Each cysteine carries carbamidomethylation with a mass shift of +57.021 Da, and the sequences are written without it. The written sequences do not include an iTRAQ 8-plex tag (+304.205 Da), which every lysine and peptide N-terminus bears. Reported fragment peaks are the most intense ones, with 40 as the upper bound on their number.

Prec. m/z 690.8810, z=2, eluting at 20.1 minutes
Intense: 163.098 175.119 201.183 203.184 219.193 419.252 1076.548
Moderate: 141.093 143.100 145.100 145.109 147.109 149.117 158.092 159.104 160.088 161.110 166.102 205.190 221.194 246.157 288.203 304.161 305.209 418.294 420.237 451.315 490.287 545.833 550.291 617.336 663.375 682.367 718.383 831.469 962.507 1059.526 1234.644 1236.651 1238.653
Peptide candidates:
* NMLTSNAVAR (0.99)
Calculated monoisotopic mass: 1379.7498 Da; Bonds covered: 6 of 9; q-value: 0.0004; Protein match: Beta-lactamase class A catalytic domain-containing protein (MAE_07070, B0JQ70); Residues: 191-200; Species: Microcystis aeruginosa; Observed mass: 1379.747 Da
Ion assignments:
175.119	y1
246.157	y2
617.336	y6
718.383	y7
831.469	y8
962.507	y9
419.252	b1
550.291	b2
663.375	b3
158.092	y1-NH3
682.367	p-NH3^2+

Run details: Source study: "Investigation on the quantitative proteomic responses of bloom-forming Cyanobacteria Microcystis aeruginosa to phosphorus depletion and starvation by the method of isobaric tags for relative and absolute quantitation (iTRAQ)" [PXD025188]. Taxon: Microcystis aeruginosa. The study asks how phosphorus limitation changes the proteome of the bloom-forming cyanobacterium Microcystis aeruginosa FACHB-905 and its microcystin production. Cultures were grown for 7 days at 5.4, 0.054 or 0 mg/L phosphorus, and biological replicates were combined in one 8-plex iTRAQ experiment. The runs are the 15 SCX fractions of that single labelled mixture. The sample: strain: FACHB-905; material: cells; medium: BG-11 with varied phosphorus; time: 7 days; mixed conditions: phosphorus 5.4 mg/L (2 replicates), 0.054 mg/L (3 replicates), 0 mg/L (3 replicates); fraction: SCX fraction 5. enzyme=trypsin. Setup: Q Exactive HF, HCD.